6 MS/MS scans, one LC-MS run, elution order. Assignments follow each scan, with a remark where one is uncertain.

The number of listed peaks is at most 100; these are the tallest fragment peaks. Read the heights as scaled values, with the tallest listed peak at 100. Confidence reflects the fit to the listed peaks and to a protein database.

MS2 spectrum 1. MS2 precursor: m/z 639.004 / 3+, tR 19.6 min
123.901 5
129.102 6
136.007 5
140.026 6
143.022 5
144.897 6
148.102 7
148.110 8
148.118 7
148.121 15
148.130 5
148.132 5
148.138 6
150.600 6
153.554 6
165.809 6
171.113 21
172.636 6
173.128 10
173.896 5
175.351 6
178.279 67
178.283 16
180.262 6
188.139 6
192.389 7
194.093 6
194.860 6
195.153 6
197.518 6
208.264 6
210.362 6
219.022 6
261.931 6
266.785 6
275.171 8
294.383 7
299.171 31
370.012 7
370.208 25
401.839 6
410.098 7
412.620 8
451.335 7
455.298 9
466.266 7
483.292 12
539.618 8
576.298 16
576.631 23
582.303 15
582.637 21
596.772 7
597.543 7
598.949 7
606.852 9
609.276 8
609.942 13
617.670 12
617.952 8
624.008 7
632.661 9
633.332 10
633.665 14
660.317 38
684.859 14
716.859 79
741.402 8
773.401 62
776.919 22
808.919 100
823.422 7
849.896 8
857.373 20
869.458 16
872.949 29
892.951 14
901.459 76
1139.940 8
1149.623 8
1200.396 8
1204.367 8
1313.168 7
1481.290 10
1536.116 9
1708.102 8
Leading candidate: LGQAIISLM(ox)KDESTHQK (0.90)
PTMs: oxidation on M9
Chemical formula: C81H139N23O28S
Calculated monoisotopic mass: 1913.9881 Da
Matched intensity: 53%
Bond coverage: 7 of 16
Annotated peaks:
808.919	y14^2+
716.859	y12^2+
901.459	y16^2+
773.401	y13^2+
660.317	y11^2+
299.171	b3
872.949	y15^2+
370.208	b4
776.919	y14-CH4SO^2+
171.113	b2
869.458	y16-CH4SO^2+
582.303	y5-H2O
633.665	p-NH3^3+ M+1
892.951	y16-NH3^2+
684.859	y12-CH4SO^2+
617.670	p-CH4SO^3+
483.292	b5
633.332	p-NH3^3+
455.298	a5
275.171	y2
741.402	y13-CH4SO^2+
539.618	y14^3+
466.266	b5-NH3
129.102	y1-H2O

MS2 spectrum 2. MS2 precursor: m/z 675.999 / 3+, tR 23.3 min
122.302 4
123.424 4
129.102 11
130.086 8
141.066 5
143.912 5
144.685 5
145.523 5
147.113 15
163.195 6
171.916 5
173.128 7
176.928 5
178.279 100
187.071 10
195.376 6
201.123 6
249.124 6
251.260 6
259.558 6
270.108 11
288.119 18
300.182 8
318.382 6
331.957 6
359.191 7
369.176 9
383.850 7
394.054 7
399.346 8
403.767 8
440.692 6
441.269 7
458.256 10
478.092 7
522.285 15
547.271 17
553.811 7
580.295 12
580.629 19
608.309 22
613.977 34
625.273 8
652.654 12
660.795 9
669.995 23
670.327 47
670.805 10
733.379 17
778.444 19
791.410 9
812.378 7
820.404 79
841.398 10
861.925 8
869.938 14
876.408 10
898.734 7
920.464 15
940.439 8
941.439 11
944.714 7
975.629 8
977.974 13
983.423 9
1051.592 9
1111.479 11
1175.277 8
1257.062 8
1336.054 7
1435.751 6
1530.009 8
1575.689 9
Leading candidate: ADTVC[+71.0371]IHGDGAHALTFAQK (0.90)
Annotated peaks:
820.404	y15^2+
670.327	p-NH3^3+
613.977	y17^3+
669.995	p-H2O^3+
608.309	y12^2+
778.444	y7
580.629	y16^3+ M+1
288.119	b3
733.379	y14^2+
147.113	y1
920.464	y17^2+
522.285	y10^2+
869.938	y16^2+
977.974	y18^2+
580.295	y16^3+
1111.479	b11
129.102	y1-H2O
270.108	b3-H2O
458.256	y8^2+
187.071	b2
876.408	b17^2+
369.176	b4-H2O
983.423	b9
940.439	b18^2+
130.086	y1-NH3
173.128	int(TV-CO)
249.124	int(TF)
201.123	int(TV)

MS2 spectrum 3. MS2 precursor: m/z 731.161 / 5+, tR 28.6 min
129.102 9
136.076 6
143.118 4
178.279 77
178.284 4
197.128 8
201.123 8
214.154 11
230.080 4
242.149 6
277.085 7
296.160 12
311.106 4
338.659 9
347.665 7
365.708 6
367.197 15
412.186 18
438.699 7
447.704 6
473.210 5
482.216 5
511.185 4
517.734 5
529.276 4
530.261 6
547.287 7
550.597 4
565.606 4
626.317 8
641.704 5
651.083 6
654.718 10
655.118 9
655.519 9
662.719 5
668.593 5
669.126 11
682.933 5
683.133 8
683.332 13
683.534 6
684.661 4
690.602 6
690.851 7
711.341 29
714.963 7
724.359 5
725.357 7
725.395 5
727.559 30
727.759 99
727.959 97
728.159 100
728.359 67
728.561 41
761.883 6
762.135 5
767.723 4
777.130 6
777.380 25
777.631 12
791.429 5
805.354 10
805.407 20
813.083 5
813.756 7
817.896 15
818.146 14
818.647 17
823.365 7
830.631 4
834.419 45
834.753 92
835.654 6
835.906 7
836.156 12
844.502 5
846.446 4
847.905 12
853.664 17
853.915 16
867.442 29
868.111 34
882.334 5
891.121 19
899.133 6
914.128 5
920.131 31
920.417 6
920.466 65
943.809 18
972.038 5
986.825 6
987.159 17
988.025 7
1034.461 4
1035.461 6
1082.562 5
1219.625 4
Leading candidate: QLAAYM(ox)EASAVSGGHQVLKPADKQDM(ox)YPLSSAQK (0.90)
PTMs: oxidation on M6 and oxidation on M26
Chemical formula: C157H251N43O53S2
Calculated monoisotopic mass: 3650.7709 Da
Matched intensity: 58%
Bond coverage: 11 of 33
Annotated peaks:
728.159	p-NH3^5+ M+2
727.759	p-NH3^5+
727.959	p-NH3^5+ M+1
834.753	y23^3+ M+1
728.359	p-NH3^5+ M+3
920.466	y26^3+ M+1
834.419	y23^3+
920.131	y26^3+
727.559	p-H2O^5+
867.442	y24^3+
805.407	y22^3+
891.121	y25^3+
943.809	y27^3+
987.159	y28^3+ M+1
367.197	b4-NH3
683.332	y32^5+ M+2
847.905	y15^2+
296.160	b3-NH3
214.154	a2
805.354	b7-H2O
129.102	y1-H2O
683.133	y32^5+ M+1
823.365	b7
547.287	b5
986.825	y28^3+
365.708	y7^2+
242.149	b2
530.261	b5-NH3
683.534	y32^5+ M+3
136.076	immonium Y
682.933	y32^5+
1034.461	b10-H2O
565.606	y15^3+
529.276	b5-H2O
511.185	int(AYM(ox)E)

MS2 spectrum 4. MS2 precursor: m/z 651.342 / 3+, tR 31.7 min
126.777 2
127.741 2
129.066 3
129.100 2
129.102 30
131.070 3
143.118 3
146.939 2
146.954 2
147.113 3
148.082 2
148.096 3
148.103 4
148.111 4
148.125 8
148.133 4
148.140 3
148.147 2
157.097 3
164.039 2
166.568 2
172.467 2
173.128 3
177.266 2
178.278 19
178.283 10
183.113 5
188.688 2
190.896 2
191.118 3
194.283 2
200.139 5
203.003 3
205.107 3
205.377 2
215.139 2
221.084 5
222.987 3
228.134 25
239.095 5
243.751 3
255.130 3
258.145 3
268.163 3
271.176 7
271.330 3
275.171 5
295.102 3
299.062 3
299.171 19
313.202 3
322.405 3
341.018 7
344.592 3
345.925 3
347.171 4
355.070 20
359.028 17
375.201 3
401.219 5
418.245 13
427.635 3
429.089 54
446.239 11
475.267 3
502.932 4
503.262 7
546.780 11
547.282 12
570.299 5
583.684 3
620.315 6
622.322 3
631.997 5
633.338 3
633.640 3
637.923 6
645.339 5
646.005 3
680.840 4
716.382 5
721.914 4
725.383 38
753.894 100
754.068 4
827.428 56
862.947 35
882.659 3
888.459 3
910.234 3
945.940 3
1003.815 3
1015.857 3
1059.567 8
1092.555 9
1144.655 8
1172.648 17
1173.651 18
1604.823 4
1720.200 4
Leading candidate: AGVAFGPLFPGRPDSAHQK (0.99)
PTMs: none
Chemical formula: C89H134N26O24
Calculated monoisotopic mass: 1951.0064 Da
Matched intensity: 53%
Bond coverage: 10 of 18
Annotated peaks:
753.894	y14^2+
827.428	y15^2+
725.383	y13^2+
862.947	y16^2+
129.102	y1-H2O
228.134	b3
299.171	b4
418.245	a5
547.282	y10^2+ M+1
546.780	y10^2+
446.239	b5
1092.555	y10
271.176	a4
503.262	b6
620.315	y11^2+
275.171	y2
645.339	p-H2O^3+
570.299	y5
200.139	a3
716.382	y13-H2O^2+
268.163	int(GPL)
475.267	a6
258.145	y2-NH3
375.201	int(GVAF)
129.066	b2
157.097	int(GV)
147.113	y1

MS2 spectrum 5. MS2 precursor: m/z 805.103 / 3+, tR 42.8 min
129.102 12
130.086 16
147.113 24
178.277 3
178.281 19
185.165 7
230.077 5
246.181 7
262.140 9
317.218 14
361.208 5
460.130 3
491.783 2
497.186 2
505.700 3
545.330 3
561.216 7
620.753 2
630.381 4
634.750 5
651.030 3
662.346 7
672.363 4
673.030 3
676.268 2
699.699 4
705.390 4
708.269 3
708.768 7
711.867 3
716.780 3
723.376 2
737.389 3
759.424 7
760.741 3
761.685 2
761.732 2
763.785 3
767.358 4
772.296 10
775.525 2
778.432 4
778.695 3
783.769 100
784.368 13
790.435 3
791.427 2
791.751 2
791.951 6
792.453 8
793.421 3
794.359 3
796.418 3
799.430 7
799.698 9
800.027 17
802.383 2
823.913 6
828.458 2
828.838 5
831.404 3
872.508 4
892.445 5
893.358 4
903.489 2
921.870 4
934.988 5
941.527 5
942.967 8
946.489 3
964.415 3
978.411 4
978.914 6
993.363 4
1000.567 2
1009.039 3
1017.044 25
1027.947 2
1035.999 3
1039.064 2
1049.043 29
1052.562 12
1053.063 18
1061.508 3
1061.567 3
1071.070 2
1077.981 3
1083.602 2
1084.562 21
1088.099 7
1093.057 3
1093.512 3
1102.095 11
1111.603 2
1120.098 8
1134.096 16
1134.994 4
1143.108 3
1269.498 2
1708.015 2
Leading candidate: LVGEM(ox)REPFLQRPLGELDAVK (0.90)
PTMs: oxidation on M5
Chemical formula: C107H177N29O32S
Calculated monoisotopic mass: 2412.2835 Da
Matched intensity: 41%
Bond coverage: 6 of 20
Annotated peaks:
783.769	p-CH4SO^3+
1049.043	b18^2+
147.113	y1
1084.562	b19^2+
1134.096	b20^2+
130.086	y1-NH3
317.218	y3
129.102	y1-H2O
792.453	y14^2+ M+1
185.165	a2
246.181	y2
799.430	p-NH3^3+
791.951	y14^2+
934.988	b16^2+
941.527	y9
545.330	y5
831.404	b7

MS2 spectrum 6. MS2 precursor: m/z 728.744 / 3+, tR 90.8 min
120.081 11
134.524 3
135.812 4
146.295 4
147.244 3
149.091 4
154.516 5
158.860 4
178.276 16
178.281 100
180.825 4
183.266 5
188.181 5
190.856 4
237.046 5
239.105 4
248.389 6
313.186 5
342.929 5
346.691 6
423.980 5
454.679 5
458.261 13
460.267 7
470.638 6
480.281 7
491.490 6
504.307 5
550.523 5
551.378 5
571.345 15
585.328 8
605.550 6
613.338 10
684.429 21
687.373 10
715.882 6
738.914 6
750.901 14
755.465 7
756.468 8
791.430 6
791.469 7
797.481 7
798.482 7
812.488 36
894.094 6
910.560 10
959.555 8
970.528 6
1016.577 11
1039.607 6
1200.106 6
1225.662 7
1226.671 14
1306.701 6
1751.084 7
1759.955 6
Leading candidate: IPAHIEKIGITVTIHDAEAR (0.60)
Annotated peaks:
812.488	b15^2+
613.338	y11^2+
959.555	b9
1225.662	y11
480.281	b9^2+

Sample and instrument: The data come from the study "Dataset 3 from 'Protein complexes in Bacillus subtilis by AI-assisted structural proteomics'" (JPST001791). The specimen is from Bacillus subtilis subsp. subtilis str. 168. In-cell crosslinking mass spectrometry with the cleavable crosslinker DSSO was used to map protein-protein interactions in Bacillus subtilis. For this dataset the soluble proteome of crosslinked cells was separated by protein size exclusion chromatography into pools, each digested, with crosslinked peptides enriched and fractionated by cation exchange and peptide size exclusion chromatography before LC-MS; results were used to validate AlphaFold-Multimer models. Conditions of this sample: strain: 168; material: cells, soluble proteome; treatment: in-cell crosslinking with DSSO; extract: crosslinked peptides enriched by cation exchange and size exclusion chromatography. Cleaved with trypsin. Analysis was carried out on Orbitrap Fusion Lumos.